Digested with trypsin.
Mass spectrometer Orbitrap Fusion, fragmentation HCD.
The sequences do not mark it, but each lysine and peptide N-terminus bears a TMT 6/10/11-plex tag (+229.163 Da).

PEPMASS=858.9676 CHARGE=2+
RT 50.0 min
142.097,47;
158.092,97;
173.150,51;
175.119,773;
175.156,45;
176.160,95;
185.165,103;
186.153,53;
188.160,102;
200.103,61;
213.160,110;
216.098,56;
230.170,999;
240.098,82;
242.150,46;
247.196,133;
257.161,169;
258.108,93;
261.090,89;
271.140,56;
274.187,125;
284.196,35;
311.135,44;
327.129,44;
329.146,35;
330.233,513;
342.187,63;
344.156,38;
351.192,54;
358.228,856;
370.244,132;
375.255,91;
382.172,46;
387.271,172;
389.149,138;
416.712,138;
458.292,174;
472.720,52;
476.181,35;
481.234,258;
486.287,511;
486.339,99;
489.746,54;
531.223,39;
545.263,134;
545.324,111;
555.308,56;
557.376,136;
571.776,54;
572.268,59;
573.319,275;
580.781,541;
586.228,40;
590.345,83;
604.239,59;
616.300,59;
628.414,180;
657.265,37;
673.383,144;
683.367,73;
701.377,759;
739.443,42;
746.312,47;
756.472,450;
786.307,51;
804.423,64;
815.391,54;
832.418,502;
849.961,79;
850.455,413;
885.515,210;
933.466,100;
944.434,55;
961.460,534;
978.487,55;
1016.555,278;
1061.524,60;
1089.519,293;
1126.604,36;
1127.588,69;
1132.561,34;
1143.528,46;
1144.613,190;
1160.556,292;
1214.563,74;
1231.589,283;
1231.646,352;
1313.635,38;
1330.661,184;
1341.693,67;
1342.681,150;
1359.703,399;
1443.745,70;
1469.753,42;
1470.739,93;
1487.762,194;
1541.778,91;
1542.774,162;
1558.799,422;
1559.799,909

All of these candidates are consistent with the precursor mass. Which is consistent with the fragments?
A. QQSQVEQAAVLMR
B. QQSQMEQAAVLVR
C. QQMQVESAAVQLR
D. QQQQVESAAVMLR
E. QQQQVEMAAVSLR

B
Matches among the b and y ions: 9 for A, 23 for B, 5 for C, 5 for D and 6 for E.

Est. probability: 99%
Interpreted peaks:
m/z 158.092: y(1)-NH3
m/z 175.119: y(1)
m/z 185.165: VL-CO internal
m/z 200.103: QA internal
m/z 213.160: VL internal
m/z 216.098: QS internal
m/z 230.170: intact tag
m/z 240.098: EQ-H2O internal
m/z 242.150: AAV internal
m/z 257.161: y(2)-NH3
m/z 258.108: EQ internal
m/z 261.090: ME internal
m/z 271.140: QAA internal
m/z 274.187: y(2)
m/z 284.196: AVL internal
m/z 311.135: EQA-H2O internal
m/z 329.146: EQA internal
m/z 330.233: a(1)
m/z 344.156: QSQ internal
m/z 358.228: b(1)
m/z 370.244: y(3)-NH3
m/z 387.271: y(3)
m/z 389.149: QME internal
m/z 458.292: a(2)
m/z 476.181: SQME internal
m/z 486.287: b(2)
m/z 486.339: y(4)
m/z 545.324: a(3)
m/z 555.308: b(3)-H2O
m/z 557.376: y(5)
m/z 573.319: b(3)
m/z 628.414: y(6)
m/z 673.383: a(4)
m/z 683.367: b(4)-H2O
m/z 701.377: b(4)
m/z 739.443: y(7)-NH3
m/z 756.472: y(7)
m/z 804.423: a(5)
m/z 815.391: b(5)-NH3
m/z 832.418: b(5)
m/z 849.961: precursor-H2O 2+
m/z 850.455: precursor-NH3 2+
m/z 885.515: y(8)
m/z 933.466: a(6)
m/z 944.434: b(6)-NH3
m/z 961.460: b(6)
m/z 1016.555: y(9)
m/z 1061.524: a(7)
m/z 1089.519: b(7)
m/z 1126.604: y(10)-H2O
m/z 1127.588: y(10)-NH3
m/z 1132.561: a(8)
m/z 1143.528: b(8)-NH3
m/z 1144.613: y(10)
m/z 1160.556: b(8)
m/z 1214.563: b(9)-NH3
m/z 1231.589: b(9)
m/z 1231.646: y(11)
m/z 1313.635: b(10)-NH3
m/z 1330.661: b(10)
m/z 1341.693: y(12)-H2O
m/z 1342.681: y(12)-NH3
m/z 1359.703: y(12)
m/z 1443.745: b(11)